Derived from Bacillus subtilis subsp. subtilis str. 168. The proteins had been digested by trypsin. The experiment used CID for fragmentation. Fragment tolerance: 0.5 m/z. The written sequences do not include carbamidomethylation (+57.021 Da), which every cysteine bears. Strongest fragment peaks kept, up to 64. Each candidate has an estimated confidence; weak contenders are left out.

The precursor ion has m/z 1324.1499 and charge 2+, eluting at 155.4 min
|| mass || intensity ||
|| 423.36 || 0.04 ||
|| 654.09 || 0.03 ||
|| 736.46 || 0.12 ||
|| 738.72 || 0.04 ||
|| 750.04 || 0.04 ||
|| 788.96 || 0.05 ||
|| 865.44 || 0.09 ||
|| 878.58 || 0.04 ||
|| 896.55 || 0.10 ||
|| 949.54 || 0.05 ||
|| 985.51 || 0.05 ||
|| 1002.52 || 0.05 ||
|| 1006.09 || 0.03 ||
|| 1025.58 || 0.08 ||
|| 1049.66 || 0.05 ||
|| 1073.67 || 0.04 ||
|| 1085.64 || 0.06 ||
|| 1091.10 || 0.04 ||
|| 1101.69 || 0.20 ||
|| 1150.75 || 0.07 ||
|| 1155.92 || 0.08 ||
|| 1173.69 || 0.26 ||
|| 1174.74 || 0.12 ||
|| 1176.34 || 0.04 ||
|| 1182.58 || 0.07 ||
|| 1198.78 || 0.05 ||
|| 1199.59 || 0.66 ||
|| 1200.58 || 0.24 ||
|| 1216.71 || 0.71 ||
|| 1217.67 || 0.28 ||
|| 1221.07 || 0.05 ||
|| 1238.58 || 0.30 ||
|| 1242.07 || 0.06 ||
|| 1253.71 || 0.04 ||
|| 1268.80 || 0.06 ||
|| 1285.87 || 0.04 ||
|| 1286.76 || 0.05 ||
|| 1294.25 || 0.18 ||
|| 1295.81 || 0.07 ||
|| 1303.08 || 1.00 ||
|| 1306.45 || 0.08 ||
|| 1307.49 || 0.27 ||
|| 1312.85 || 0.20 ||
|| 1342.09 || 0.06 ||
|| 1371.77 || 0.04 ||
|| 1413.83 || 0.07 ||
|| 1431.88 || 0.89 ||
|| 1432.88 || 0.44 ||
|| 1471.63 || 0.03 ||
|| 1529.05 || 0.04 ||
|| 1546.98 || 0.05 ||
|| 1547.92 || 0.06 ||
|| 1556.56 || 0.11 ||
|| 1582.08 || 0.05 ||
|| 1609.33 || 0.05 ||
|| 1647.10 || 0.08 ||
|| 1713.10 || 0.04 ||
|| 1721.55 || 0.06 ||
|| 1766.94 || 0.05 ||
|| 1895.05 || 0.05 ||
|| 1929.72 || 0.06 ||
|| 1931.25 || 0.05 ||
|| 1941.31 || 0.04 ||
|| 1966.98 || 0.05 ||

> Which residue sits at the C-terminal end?
The residue is lysine (K).

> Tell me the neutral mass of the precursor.
2646.285 Da, which is the difference m/z − 1.00728 multiplied by 2.

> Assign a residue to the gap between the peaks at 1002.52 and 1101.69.
Measured gap 99.17 versus residue mass 99.07: a match to valine (V).

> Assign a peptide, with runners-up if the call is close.
(+43.01)-EERMENGIVDLPATLAEALEEFK (0.85)

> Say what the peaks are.
423.36 → y3
736.46 → y6
865.44 → y7
1049.66 → y9
1150.75 → y10
1431.88 → y13
1546.98 → y14
1173.69 → y21²⁺
1238.58 → y22²⁺
1002.52 → b8
1101.69 → b9
1216.71 → b10
1413.83 → y13-H2O
1529.05 → y14-H2O
985.51 → b8-NH3
1198.78 → b10-H2O
1199.59 → b10-NH3
1312.85 → b11-NH3
1895.05 → b17-NH3
1073.67 → a9
1200.58 → b10-NH3 13C
1217.67 → b10 13C
1432.88 → y13 13C
1547.92 → y14 13C